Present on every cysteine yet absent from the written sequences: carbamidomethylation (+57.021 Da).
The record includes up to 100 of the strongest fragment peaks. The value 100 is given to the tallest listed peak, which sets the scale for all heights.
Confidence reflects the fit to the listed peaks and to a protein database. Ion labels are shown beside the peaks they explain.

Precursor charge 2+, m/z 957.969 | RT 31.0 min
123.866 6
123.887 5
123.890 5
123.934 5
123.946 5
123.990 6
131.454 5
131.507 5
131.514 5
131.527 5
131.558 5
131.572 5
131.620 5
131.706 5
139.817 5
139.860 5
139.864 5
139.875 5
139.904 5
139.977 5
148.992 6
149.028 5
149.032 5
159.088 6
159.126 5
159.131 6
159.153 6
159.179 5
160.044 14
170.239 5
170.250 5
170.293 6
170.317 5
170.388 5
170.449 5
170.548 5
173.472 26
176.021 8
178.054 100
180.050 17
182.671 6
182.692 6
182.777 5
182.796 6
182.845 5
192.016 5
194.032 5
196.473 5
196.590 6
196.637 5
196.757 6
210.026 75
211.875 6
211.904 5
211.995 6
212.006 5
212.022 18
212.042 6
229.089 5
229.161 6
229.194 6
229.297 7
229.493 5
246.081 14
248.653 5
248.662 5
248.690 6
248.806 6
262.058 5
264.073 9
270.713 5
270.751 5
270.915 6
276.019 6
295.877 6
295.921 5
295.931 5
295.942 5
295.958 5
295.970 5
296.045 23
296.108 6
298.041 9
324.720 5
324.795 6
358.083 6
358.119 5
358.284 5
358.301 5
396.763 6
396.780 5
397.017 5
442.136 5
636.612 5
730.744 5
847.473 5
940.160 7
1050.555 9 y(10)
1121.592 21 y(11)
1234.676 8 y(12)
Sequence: TFGCGSAIASASALTEMIK - low, 60%

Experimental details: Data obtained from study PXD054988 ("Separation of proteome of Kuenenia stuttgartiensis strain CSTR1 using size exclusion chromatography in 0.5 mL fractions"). Taxon: Candidatus Kuenenia stuttgartensis. Conditions of this sample: run type: fraction series; strain: CSTR1; material: cell extract; extract: size exclusion fraction F17 (0.5 mL); fraction: F17. The protease here was trypsin. Acquisition details: instrument Orbitrap Fusion, fragmentation HCD.